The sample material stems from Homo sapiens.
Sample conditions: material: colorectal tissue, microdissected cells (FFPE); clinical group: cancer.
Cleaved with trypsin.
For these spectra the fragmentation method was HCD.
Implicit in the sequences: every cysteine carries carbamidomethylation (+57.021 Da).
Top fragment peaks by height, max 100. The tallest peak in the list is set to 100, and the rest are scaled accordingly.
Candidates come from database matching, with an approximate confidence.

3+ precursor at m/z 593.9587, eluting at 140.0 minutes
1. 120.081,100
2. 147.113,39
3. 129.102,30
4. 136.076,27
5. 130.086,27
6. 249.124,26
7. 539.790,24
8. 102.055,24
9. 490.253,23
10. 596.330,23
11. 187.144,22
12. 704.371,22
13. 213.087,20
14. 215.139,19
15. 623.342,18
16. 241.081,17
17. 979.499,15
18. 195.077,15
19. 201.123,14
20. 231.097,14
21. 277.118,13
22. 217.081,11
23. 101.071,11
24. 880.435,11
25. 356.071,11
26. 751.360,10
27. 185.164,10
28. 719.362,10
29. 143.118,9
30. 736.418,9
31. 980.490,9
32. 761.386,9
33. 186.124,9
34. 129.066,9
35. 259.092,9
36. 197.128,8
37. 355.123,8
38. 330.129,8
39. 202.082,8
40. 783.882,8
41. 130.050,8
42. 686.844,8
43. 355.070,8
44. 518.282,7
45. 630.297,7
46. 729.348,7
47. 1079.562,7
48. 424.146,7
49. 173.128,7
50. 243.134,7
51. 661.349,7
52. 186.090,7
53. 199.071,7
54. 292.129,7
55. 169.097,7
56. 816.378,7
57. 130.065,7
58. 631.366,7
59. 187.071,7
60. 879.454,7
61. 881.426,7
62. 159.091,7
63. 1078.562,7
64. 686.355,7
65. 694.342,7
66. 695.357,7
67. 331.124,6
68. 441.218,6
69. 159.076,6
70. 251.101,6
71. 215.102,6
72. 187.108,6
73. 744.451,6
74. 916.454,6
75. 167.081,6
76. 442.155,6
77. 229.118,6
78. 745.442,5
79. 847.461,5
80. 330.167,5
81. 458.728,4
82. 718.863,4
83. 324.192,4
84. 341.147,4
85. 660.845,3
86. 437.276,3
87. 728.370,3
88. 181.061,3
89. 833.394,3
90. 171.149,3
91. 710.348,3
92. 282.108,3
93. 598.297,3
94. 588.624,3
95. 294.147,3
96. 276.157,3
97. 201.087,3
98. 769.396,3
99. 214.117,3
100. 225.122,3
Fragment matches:
120.08 immonium F
147.11 y1
129.10 y1-18
130.09 y1-17
539.79 y8^2+
102.06 a1
490.25 y7^2+
596.33 y9^2+
704.37 y11^2+
241.08 b2-18
979.50 y7
231.10 a2
880.44 y6
751.36 b12-17^2+
761.39 y12^2+
259.09 b2
355.12 b3-18
1079.56 y8 isotope
159.09 immonium W
1078.56 y8
694.34 y5
695.36 y11-18^2+
331.12 ENS internal
442.16 b4-18
330.17 SEI internal
660.85 y10^2+
Matches:
#1 EENSEIVVWREFDK, probability 99%
Calculated mass: 1778.8475 Da | Precursor error: +3.8 ppm | Cleavages seen: 9 of 13 | Protein: Sulfhydryl oxidase 2 (QSOX2, Q6ZRP7) | Protein's organism: Homo sapiens | Precursor neutral mass: 1778.854 Da | Order not fixed by the main ion series: R10-D13